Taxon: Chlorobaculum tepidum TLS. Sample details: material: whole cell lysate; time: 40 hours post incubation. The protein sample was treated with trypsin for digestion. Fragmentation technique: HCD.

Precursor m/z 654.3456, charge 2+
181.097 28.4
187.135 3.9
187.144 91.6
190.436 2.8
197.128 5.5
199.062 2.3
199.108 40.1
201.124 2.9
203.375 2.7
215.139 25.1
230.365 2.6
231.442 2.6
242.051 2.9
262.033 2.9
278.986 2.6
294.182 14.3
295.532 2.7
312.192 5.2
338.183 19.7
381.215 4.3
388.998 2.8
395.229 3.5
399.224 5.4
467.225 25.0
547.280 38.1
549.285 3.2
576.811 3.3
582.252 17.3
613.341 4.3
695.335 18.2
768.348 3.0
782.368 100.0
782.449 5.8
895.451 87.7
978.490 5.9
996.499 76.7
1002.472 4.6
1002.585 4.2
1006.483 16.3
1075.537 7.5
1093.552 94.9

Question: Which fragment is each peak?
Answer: y2 (338.183), y3 (467.225), y4 (582.252), y5 (695.335), y6 (782.368), y7 (895.451), y8 (996.499), y9 (1093.552), y9++ (547.280), b2 (215.139), b3 (312.192), y8-H2O (978.490), y9-H2O (1075.537), b2-H2O (197.128), b3-H2O (294.182), b4-H2O (395.229), a2 (187.144), int(PT-H2O) (181.097), int(PT) (199.108), int(IS) (201.124), int(PTIS) (399.224)

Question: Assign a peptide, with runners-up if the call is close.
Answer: TLPTISLDEYR
Posterior probability: 0.99
Runners-up: -

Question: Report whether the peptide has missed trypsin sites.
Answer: Count: 0.

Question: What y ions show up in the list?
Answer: y2, y3, y4, y5, y6, y7, y8 and y9.

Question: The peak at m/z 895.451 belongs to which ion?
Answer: The annotation at m/z 895.451 is y7, which stands for the last 7 residues (ISLDEYR), charge 1+.

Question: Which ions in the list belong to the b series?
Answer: b2 and b3.